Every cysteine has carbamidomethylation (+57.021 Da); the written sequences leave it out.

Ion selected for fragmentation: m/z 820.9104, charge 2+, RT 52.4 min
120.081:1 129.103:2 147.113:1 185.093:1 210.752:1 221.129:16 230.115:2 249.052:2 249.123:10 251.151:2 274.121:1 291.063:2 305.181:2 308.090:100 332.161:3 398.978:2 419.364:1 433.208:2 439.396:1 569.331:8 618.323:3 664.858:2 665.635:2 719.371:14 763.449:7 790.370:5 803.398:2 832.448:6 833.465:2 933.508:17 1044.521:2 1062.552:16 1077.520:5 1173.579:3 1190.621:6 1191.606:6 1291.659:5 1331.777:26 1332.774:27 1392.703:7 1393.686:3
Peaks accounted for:
147.113: y1 +K
305.181: y3 +SA
618.323: y6 +NAQ
719.371: y7 +T
832.448: y8 +I
933.508: y9 +T
1062.552: y10 +E
1190.621: y11 +Q
1291.659: y12 +T
1392.703: y13 +T
249.123: b2 +TF
129.103: y1-H2O
1044.521: y10-H2O
1173.579: y11-NH3
332.161: b3-H2O
433.208: b4-H2O
221.129: a2
120.081: F immonium
Putative peptide: TFTTQETITNAQSAK
Est. probability: 99%
Calculated mass: 1639.8053 Da; Mass error: +0.6 ppm; Matched intensity: 36%; Species: Ixodes scapularis; Order taken from the database: T1-F2, N10-Q12, S13-A14

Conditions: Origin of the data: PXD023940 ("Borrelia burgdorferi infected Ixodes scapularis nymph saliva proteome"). Sample conditions: organism: Ixodes scapularis; material: saliva. Enzyme used for proteolysis: trypsin. Instrument used: Q Exactive.